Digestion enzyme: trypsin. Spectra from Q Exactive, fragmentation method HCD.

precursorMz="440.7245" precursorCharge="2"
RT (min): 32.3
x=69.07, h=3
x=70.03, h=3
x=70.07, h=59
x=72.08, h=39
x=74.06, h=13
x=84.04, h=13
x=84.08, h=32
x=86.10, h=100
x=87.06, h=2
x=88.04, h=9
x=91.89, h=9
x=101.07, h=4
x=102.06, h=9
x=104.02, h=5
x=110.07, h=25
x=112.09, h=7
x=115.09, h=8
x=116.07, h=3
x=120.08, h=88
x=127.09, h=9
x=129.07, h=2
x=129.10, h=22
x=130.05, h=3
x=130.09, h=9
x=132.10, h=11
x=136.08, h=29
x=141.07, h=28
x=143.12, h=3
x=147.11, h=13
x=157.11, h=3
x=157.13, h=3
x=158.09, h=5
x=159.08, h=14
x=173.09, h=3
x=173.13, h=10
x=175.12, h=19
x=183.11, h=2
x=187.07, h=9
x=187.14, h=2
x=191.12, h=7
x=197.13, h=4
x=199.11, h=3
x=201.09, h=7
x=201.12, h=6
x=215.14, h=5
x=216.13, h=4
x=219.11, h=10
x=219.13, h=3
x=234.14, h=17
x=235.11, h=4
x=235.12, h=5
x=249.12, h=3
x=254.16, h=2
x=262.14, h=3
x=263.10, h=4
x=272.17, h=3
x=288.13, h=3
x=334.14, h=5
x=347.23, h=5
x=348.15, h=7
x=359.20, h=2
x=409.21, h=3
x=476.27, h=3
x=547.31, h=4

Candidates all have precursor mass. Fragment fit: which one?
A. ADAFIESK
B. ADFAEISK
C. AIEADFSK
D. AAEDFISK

B. For the b and y ions, the match counts are 4 for A, 7 for B, 2 for C and 3 for D.

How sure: 99%
Fragment matches: 147.11 is y1; 234.14 is y2; 347.23 is y3; 476.27 is y4; 547.31 is y5; 187.07 is b2; 334.14 is b3; 129.10 is y1-H2O; 130.09 is y1-NH3; 216.13 is y2-H2O; 159.08 is a2; 348.15 is internal FAE; 84.04 is immonium E-H2O; 84.08 is immonium K-NH3; 86.10 is immonium L/I; 88.04 is immonium D; 102.06 is immonium E; 120.08 is immonium F